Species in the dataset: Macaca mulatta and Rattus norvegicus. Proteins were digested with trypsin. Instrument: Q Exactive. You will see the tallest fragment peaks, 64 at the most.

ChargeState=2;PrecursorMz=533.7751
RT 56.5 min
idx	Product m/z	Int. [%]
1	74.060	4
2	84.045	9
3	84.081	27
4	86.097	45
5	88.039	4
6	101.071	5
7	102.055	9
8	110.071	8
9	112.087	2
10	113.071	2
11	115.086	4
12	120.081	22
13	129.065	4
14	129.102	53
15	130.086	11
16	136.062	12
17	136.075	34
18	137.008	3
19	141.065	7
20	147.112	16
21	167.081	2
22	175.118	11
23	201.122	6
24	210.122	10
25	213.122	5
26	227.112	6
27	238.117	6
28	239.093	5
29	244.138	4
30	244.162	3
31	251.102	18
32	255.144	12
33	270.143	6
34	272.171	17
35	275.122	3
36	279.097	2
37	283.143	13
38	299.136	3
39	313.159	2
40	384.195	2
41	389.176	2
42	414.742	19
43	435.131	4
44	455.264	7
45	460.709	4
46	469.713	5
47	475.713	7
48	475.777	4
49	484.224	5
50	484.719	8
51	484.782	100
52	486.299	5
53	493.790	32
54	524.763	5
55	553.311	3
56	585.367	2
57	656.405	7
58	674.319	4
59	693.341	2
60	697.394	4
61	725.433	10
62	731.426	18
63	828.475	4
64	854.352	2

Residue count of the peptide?
9 amino acid residues.

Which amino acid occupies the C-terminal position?
Arginine, i.e. R.

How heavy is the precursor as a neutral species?
A neutral mass of 1065.536 Da follows from (m/z − 1.00728) × 2.

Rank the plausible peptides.
SRS[Phospho]AVTLPR
P(correct): 98%

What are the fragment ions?
175.118 y1 | 272.171 y2 | 486.299 y4 | 585.367 y5 | 656.405 y6 | 244.138 b2 | 255.144 y2-NH3 | 725.433 y7-H3PO4 | 227.112 b2-NH3 | 313.159 b3-H3PO4 | 384.195 b4-H3PO4 | 697.394 b7-H3PO4 | 484.782 prec-H3PO4^2 | 524.763 prec-H2O^2 | 74.060 imm(T) | 86.097 imm(L/I) | 112.087 imm(R-NH3)

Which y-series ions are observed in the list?
y1, y2, y4, y5 and y6.